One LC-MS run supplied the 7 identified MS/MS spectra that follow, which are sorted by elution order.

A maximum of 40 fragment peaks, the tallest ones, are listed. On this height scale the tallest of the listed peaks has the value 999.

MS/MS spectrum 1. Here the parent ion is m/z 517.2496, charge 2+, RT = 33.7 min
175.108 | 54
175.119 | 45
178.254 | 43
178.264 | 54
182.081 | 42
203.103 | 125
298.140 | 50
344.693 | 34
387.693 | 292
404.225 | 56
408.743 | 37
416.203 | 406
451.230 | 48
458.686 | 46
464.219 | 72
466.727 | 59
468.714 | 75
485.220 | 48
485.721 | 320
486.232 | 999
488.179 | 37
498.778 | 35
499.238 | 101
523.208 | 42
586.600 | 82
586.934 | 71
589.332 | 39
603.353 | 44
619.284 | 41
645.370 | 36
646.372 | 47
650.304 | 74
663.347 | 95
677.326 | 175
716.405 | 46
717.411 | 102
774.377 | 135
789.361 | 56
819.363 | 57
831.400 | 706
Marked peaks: 175.119: y(1) +R; 451.230: y(3) +FE; 677.326: y(5) +PE; 774.377: y(6) +P; 387.693: y(6)++; 831.400: y(7) +G; 416.203: y(7)++; 466.727: y(8)++ +T; 203.103: b(2) +TT; 175.108: a(2)
Best candidate: TTGPPEFER (confidence 0.99)
Precursor error: -2.9 ppm | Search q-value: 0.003 | Neutral mass: 1032.485 Da

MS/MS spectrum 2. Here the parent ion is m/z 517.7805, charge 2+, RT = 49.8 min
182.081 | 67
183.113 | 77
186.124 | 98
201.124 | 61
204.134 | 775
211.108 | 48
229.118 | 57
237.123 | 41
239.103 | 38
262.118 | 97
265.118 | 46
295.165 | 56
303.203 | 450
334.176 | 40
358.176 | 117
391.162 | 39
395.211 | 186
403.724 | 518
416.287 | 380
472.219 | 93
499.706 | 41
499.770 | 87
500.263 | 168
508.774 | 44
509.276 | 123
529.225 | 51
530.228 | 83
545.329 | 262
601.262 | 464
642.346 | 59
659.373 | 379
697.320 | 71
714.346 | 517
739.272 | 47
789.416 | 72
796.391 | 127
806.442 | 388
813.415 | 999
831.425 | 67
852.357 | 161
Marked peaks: 204.134: y(2) +GK; 303.203: y(3) +V; 416.287: y(4) +L; 545.329: y(5) +E; 659.373: y(6) +N; 806.442: y(7) +F; 403.724: y(7)++; 229.118: b(2) +EV; 831.425: b(7); 186.124: y(2)-H2O; 642.346: y(6)-NH3; 789.416: y(7)-NH3; 395.211: y(7)-NH3++; 211.108: b(2)-H2O; 358.176: b(3)-H2O; 472.219: b(4)-H2O; 601.262: b(5)-H2O; 714.346: b(6)-H2O; 813.415: b(7)-H2O; 201.124: a(2); 508.774: prec-H2O++; 262.118: int(FN); 391.162: int(FNE)
Best candidate: EVFNELVGK (confidence 0.99)
Precursor error: +2.0 ppm | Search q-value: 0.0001 | Neutral mass: 1033.546 Da

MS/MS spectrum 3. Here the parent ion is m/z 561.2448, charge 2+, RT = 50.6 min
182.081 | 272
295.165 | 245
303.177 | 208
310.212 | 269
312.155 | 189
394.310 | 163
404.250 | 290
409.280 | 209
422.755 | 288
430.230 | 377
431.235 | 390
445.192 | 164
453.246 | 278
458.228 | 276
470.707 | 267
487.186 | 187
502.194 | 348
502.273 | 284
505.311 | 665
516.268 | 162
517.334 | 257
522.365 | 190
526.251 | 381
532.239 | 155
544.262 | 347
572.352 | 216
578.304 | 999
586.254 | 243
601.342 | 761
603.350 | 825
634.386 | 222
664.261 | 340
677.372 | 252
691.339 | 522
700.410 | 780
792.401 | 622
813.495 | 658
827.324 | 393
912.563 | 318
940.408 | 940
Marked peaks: 182.081: y(1) +Y; 295.165: y(2) +L; 458.228: y(3) +Y; 664.261: b(6); 827.324: b(7) +Y; 940.408: b(8) +L
Best candidate: AM(+15.99)SQETYLY (confidence 0.90)
Precursor error: +0.3 ppm | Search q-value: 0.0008 | Neutral mass: 1120.475 Da
Probably mixed in: IPVLVVQAQR (2+), giving 303.177: y(2); 310.212: b(3); 502.273: y(4); 522.365: b(5); 601.342: y(5); 700.410: y(6); 813.495: y(7); 912.563: y(8)

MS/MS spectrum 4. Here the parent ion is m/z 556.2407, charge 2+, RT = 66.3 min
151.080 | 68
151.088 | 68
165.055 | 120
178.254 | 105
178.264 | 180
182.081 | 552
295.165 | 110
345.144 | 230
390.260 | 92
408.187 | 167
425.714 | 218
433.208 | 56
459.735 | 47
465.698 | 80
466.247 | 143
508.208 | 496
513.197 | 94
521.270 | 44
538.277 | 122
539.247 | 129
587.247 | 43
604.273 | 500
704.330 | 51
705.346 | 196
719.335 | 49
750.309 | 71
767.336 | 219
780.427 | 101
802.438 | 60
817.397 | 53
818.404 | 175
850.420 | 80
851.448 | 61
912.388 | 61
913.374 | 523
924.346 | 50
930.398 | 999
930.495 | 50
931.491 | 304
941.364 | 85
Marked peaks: 182.081: y(1) +Y; 345.144: y(2) +Y; 508.208: y(3) +Y; 941.364: y(7); 433.208: b(4); 604.273: b(6) +GN; 767.336: b(7) +Y; 930.398: b(8) +Y; 924.346: y(7)-NH3; 587.247: b(6)-NH3; 750.309: b(7)-NH3; 912.388: b(8)-H2O; 913.374: b(8)-NH3
Best candidate: AVFDGNYYY (confidence 0.99)
Precursor error: +0.9 ppm | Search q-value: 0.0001 | Neutral mass: 1110.467 Da

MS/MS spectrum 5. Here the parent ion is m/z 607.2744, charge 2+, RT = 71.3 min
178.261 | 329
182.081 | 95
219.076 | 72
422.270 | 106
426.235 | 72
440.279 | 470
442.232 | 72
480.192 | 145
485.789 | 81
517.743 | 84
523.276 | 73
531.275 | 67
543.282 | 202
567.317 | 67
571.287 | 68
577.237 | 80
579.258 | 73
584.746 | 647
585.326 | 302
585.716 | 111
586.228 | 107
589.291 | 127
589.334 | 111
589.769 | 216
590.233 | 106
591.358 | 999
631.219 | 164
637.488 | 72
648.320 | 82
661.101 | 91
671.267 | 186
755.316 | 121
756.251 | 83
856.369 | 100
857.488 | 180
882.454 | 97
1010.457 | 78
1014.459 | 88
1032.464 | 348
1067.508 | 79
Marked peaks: 182.081: y(1) +Y; 442.232: y(3) +FL; 543.282: y(4) +T; 671.267: b(6); 1032.464: b(9) +TFL; 1014.459: b(9)-H2O
Best candidate: YYGTGETFLY (confidence 0.90)
Precursor error: +0.3 ppm | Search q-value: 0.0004 | Neutral mass: 1212.534 Da

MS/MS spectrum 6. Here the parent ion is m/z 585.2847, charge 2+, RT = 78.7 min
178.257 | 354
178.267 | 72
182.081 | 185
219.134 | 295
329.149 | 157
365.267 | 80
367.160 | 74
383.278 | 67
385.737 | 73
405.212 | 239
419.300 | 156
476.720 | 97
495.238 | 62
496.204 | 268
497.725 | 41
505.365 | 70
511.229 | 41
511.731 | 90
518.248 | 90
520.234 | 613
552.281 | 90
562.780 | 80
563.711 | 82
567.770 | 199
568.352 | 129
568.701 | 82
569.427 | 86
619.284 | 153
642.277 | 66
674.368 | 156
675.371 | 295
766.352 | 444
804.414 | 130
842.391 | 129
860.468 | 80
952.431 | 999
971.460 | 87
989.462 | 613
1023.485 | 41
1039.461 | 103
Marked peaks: 182.081: y(1) +Y; 367.160: y(3) +AN; 496.204: y(4) +E; 674.368: b(5); 971.460: b(8)-NH3
Best candidate: WFQVIEANY (confidence 0.90)
Precursor error: -0.4 ppm | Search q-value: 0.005 | Neutral mass: 1168.555 Da

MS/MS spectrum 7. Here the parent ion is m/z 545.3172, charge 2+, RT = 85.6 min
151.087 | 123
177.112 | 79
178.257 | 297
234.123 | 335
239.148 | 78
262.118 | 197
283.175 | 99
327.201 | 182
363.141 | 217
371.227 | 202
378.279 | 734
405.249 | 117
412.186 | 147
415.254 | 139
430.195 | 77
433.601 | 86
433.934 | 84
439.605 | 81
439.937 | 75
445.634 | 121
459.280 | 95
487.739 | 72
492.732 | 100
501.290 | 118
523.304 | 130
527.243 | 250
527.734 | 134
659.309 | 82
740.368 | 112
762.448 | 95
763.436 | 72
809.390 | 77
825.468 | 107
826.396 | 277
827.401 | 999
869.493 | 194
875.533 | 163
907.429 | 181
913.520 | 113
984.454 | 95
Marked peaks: 762.448: y(6); 875.533: y(7) +I
Best candidate: DVIDFLVLR (confidence 0.90)
Precursor error: -2.9 ppm | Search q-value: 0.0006 | Neutral mass: 1088.620 Da

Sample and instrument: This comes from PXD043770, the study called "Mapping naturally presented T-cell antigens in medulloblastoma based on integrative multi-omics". This one is from Homo sapiens. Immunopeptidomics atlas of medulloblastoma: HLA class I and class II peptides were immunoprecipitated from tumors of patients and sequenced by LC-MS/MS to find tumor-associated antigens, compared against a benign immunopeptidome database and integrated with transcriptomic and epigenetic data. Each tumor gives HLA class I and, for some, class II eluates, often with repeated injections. Experimental condition: material: brain tumor tissue; clinical group: medulloblastoma; extract: HLA class I immunoprecipitation (W6/32). Sample preparation did not include digestion with a protease. Instrument: Orbitrap Fusion Lumos (fragmentation by CID).